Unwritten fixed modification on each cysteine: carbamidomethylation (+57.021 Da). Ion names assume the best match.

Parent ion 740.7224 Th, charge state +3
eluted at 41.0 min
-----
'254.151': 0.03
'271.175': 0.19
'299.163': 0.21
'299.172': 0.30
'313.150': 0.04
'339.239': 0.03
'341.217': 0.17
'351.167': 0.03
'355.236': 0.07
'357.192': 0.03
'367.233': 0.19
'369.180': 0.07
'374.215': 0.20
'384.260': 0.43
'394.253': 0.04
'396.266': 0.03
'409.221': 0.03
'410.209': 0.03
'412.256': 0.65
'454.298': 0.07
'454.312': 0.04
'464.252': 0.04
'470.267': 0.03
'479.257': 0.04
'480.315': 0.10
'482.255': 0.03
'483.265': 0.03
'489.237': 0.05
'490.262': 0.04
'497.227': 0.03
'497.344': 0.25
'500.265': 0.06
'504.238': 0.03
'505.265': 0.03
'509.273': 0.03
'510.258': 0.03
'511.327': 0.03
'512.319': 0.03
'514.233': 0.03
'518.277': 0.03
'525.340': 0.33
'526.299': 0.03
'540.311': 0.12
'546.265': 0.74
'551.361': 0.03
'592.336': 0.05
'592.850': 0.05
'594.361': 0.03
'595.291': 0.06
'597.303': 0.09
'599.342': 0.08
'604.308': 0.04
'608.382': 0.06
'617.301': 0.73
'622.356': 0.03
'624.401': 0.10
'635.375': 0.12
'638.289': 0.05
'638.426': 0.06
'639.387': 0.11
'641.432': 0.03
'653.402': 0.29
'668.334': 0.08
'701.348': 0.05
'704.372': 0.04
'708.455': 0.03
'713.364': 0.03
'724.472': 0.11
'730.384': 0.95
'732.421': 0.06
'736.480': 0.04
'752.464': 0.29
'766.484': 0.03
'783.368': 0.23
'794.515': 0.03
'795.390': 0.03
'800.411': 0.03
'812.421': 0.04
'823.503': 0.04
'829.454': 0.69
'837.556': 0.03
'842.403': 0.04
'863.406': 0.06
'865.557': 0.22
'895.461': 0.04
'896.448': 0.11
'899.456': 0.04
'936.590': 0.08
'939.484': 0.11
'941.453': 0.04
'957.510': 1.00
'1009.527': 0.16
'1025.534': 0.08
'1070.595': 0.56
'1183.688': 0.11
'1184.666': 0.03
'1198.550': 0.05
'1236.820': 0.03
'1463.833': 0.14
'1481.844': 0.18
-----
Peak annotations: y3 409.221, y4 510.258, y5 597.303, y6 668.334, y7 783.368, y8 896.448, y9 1009.527, y9++ 505.265, b5 500.265, b6 599.342, b8 800.411, b4-H2O 369.180, b5-H2O 482.255
Match: EAVSLVSNPNTVIIDASTAYR 90%
Modified residues: none
Intensity explained: 8%
Cleavages seen: 10 of 20
Source protein: N-acetyl-gamma-glutamyl-phosphate reductase (argC, B8H555)
Protein positions: 67-87
Taxon: Caulobacter vibrioides
Observed mass: 2219.145 Da
Order not shown by the fragments: E1-L5, S7-N8, P9-V12, A19-R21
Probably co-isolated: AGGILIQVIAGDQAR, 2+, precursor 741.43. Ions: b4 299.172, y3 374.215, b5 412.256, y4 489.237, b6 525.340, y5 546.265, y6 617.301, y7 730.384, b8 752.464, y8 829.454, b10 936.590, y9 957.510, y10 1070.595

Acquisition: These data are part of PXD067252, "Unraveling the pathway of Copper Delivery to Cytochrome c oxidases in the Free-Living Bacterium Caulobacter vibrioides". Sample: Caulobacter vibrioides NA1000. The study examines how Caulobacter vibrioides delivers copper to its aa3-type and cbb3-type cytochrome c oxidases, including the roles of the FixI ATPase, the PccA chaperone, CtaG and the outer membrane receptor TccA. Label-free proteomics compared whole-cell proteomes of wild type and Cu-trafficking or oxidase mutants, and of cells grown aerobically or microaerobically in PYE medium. Recorded for this sample: strain: NA1000; material: whole cells. The sample was digested using trypsin. Measured on timsTOF Pro.